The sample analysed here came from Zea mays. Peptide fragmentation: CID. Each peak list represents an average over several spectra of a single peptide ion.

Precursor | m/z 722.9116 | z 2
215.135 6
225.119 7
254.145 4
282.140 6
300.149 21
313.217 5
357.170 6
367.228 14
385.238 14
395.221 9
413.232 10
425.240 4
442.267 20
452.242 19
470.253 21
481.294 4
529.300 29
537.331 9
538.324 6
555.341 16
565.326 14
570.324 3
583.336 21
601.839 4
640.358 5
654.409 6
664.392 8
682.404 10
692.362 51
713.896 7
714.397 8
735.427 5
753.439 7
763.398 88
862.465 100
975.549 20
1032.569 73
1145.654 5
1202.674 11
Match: ELGIGIVAYSPIGR (65%); ELGIGIVAYSPLGR (30%)
Explained peaks (first sequence):
| m/z | ion |
|---|---|
| 442.267 | y4 |
| 529.300 | y5 |
| 692.362 | y6 |
| 763.398 | y7 |
| 862.465 | y8 |
| 975.549 | y9 |
| 1032.569 | y10 |
| 1145.654 | y11 |
| 1202.674 | y12 |
| 601.839 | y12 2+ |
| 300.149 | b3 |
| 413.232 | b4 |
| 470.253 | b5 |
| 583.336 | b6 |
| 682.404 | b7 |
| 753.439 | b8 |
| 425.240 | y4-NH3 |
| 225.119 | b2-H2O |
| 282.140 | b3-H2O |
| 395.221 | b4-H2O |
| 452.242 | b5-H2O |
| 565.326 | b6-H2O |
| 664.392 | b7-H2O |
| 735.427 | b8-H2O |
| 215.135 | a2 |
| 385.238 | a4 |
| 555.341 | a6 |
| 654.409 | a7 |
| 713.896 | p-H2O 2+ |
| 714.397 | p-H2O 2+ iso1 |